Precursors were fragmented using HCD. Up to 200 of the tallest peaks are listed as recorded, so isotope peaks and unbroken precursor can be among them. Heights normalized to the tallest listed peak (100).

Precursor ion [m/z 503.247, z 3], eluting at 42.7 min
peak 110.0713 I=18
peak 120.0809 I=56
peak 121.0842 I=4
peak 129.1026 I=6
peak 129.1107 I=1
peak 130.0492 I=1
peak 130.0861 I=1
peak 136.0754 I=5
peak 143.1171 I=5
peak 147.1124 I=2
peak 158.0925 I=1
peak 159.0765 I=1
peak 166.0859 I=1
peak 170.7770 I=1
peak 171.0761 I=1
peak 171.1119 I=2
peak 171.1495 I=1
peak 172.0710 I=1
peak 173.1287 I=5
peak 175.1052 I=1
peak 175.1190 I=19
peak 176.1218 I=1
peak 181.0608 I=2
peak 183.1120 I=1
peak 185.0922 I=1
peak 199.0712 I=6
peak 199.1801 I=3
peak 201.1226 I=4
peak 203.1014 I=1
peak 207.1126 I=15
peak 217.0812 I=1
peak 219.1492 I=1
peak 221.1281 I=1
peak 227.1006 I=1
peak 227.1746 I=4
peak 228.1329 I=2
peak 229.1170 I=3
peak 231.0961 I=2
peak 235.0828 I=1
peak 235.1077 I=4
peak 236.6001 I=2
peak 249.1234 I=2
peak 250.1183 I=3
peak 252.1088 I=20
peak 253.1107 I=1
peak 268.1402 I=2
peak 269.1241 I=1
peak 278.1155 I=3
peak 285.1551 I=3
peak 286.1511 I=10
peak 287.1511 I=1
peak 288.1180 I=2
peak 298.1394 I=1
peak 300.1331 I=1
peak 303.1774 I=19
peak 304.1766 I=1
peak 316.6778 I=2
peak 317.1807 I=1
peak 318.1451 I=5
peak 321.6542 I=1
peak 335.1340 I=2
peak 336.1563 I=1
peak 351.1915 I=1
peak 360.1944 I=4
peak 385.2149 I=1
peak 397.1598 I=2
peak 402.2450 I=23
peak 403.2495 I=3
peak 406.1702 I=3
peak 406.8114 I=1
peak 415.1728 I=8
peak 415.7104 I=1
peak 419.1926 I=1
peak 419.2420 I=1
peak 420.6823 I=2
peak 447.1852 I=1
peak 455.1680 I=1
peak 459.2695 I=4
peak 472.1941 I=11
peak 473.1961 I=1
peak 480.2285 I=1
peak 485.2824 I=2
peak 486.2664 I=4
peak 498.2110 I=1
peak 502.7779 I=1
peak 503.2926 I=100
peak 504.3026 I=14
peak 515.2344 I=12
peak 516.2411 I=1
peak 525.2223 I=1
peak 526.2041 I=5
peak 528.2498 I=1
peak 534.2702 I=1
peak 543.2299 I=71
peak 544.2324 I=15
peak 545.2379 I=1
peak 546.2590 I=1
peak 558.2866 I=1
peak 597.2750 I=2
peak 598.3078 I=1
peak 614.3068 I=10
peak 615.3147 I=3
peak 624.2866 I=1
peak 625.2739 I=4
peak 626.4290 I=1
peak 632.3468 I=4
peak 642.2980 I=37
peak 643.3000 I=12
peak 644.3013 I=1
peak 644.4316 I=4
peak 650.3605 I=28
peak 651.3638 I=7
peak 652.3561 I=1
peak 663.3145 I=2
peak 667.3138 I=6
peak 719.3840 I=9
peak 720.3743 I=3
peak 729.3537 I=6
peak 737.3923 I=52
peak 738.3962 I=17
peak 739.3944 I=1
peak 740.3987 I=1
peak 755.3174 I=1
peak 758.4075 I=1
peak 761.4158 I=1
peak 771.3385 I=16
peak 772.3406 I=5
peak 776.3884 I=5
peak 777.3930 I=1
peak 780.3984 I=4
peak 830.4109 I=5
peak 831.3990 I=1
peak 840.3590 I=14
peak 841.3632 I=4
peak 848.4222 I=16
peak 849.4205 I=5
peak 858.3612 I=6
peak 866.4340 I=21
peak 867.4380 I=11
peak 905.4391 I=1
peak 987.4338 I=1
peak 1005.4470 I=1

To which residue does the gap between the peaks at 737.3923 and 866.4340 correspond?
Taking the difference yields 129.0417, in agreement with glutamate (E), residue mass 129.0426.

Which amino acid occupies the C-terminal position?
The residue is arginine (R).

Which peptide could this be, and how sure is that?
#1 HNYGAVESFTVQR (confidence 0.99)

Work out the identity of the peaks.
  110.07 immonium H
  120.08 immonium F
  121.08 immonium F M+1
  136.08 immonium Y
  143.12 internal AV-CO
  158.09 y1-NH3
  171.11 internal AV
  173.13 internal TV-CO
  175.12 y1
  176.12 y1 M+1
  183.11 internal TV-H2O
  199.07 internal ES-H2O
  201.12 internal TV
  207.11 internal SF-CO
  217.08 internal ES
  221.13 internal FT-CO
  228.13 internal VQ
  229.12 internal VE
  235.08 b2-NH3
  235.11 internal SF
  236.60 b4^2
  249.12 internal FT
  250.12 internal NY-CO
  252.11 b2
  253.11 b2 M+1
  278.12 internal NY
  286.15 y2-NH3
  303.18 y2
  316.68 y5-H2O^2
  317.18 y5-H2O^2 M+1
  318.15 internal SFT-H2O
  321.65 b6^2
  335.13 internal NYG
  336.16 internal SFT
  360.19 y6-H2O^2
  385.21 y3-NH3
  397.16 b3-H2O
  402.25 y3
  403.25 y3 M+1
  406.17 internal NYGA
  415.17 b3
  420.68 b8-H2O^2
  455.17 b4-NH3
  472.19 b4
  473.20 b4 M+1
  485.28 y4-H2O
  486.27 y4-NH3
  515.23 a5
  516.24 a5 M+1
  525.22 b5-H2O
  526.20 b5-NH3
  543.23 b5
  544.23 b5 M+1
  545.24 b5 M+2
  614.31 a6
  615.31 a6 M+1
  624.29 b6-H2O
  625.27 b6-NH3
  632.35 y5-H2O
  642.30 b6
  643.30 b6 M+1
  644.30 b6 M+2
  650.36 y5
  651.36 y5 M+1
  667.31 b12^2
  719.38 y6-H2O
  737.39 y6
  738.40 y6 M+1
  739.39 y6 M+2
  740.40 y6 M+3
  771.34 b7
  772.34 b7 M+1
  840.36 b8-H2O
  841.36 b8-H2O M+1
  848.42 y7-H2O
  849.42 y7-H2O M+1
  866.43 y7
  867.44 y7 M+1
  987.43 b9-H2O
  1005.45 b9

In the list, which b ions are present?
b2, b3, b4, b5, b6, b7, b9 and b12.

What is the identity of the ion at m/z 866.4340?
Ion: y7. m/z: 866.4340. Corresponds to the last 7 residues (ESFTVQR), charge 1+.

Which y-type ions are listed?
y1, y2, y3, y5, y6 and y7.